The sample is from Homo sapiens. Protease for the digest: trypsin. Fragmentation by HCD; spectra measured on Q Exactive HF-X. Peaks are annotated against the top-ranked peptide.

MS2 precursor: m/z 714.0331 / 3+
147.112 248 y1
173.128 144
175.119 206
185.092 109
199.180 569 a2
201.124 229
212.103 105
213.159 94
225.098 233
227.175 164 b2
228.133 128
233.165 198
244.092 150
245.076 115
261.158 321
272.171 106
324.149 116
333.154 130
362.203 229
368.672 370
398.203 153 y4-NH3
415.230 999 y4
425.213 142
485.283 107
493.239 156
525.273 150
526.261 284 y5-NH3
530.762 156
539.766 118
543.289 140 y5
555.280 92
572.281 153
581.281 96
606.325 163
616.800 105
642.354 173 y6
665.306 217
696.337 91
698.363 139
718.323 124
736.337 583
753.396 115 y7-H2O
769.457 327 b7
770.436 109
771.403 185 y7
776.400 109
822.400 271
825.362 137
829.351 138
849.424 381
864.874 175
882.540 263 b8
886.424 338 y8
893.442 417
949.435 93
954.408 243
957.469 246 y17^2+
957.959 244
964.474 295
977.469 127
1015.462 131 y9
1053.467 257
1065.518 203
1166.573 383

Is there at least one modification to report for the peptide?
No, none.

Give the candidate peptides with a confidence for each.
- LLGTREVLNEEDEVQPNGK (99%)
Likely also present: HSPAGSQALQTTAASELMSQK, 3+, precursor 715.02. Ions: b2 225.098, y3 362.203, y5 606.325, b8 736.337, y7 822.400, b9 849.424, y8 893.442, y9 964.474, y10 1065.518, y11 1166.573